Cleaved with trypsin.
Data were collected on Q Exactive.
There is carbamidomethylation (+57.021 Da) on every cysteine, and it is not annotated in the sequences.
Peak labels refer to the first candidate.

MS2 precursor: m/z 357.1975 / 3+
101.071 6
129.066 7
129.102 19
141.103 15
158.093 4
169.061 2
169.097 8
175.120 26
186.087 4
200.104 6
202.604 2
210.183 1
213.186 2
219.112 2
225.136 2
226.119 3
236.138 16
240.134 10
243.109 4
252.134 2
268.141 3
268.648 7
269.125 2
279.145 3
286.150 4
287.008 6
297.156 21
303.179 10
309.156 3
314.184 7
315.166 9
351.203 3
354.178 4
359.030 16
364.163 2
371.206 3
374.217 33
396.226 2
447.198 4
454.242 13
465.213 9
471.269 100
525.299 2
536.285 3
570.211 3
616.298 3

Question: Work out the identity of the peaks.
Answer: 175.120 y1 +R; 303.179 y2 +Q; 374.217 y3 +A; 471.269 y4 +P; 236.138 y4 2+; 314.184 y6 2+ +GV; 315.166 b3 +EKG; 158.093 y1-NH3; 286.150 y2-NH3; 454.242 y4-NH3; 240.134 b2-H2O; 297.156 b3-H2O; 141.103 internal PA-CO; 169.097 internal PA; 186.087 internal GQ; 200.104 internal AQ; 243.109 internal GQG; 371.206 internal KGQG; 396.226 internal VPAQ; 101.071 Q immonium

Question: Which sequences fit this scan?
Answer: EKGQGVPAQR (almost certain)

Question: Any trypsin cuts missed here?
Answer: 1 altogether: after K2.